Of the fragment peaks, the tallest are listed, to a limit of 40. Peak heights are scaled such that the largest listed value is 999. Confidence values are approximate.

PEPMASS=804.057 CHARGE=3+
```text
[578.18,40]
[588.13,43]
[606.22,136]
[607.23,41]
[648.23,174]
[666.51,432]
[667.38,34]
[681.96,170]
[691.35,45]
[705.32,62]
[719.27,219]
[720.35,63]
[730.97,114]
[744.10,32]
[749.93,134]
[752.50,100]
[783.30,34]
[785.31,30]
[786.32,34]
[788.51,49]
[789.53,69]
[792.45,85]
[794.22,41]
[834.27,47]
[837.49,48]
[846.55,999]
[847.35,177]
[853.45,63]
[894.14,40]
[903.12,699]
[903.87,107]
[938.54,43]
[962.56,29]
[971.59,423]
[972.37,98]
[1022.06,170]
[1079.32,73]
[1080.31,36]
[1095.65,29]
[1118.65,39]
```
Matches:
1) YGFTHISTGDLLRDEVASGSER (confidence 99%)
Explained intensity: 80%
Backbone bonds with an ion: 11 of 21
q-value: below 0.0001
From protein: Adenylate kinase (BEMITA_LOCUS11541, A0A9P0F5Q5)
Order taken from the database: H5-I6, S7-T8, G9-D10, L11-D14, V16-A17, S18-E21
Peak labels:
```text
[578.18,40] a5
[588.13,43] none
[606.22,136] y6 or b5
[607.23,41] none
[648.23,174] y18(3+)
[666.51,432] y12(2+)
[667.38,34] none
[681.96,170] y19(3+)
[691.35,45] none
[705.32,62] y7
[719.27,219] b6
[720.35,63] b6 iso1
[730.97,114] y20(3+)
[744.10,32] none
[749.93,134] y21(3+)
[752.50,100] y14(2+)
[783.30,34] none
[785.31,30] none
[786.32,34] none
[788.51,49] none
[789.53,69] none
[792.45,85] none
[794.22,41] none
[834.27,47] y8
[837.49,48] none
[846.55,999] y16(2+)
[847.35,177] none
[853.45,63] b15(2+)
[894.14,40] none
[903.12,699] y17(2+) or b16(2+)
[903.87,107] none
[938.54,43] b17(2+)
[962.56,29] none
[971.59,423] y18(2+)
[972.37,98] none
[1022.06,170] y19(2+)
[1079.32,73] b10
[1080.31,36] b10 iso1
[1095.65,29] y20(2+)
[1118.65,39] b21(2+)
```

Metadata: The sample material stems from Bemisia tabaci. Experimental condition: material: whole adult insects; medium: cotton seedlings. Proteins were proteolysed with trypsin. Measurements were performed with LTQ Orbitrap Velos as the instrument. The fragment scans are low resolution (about ±0.5 m/z).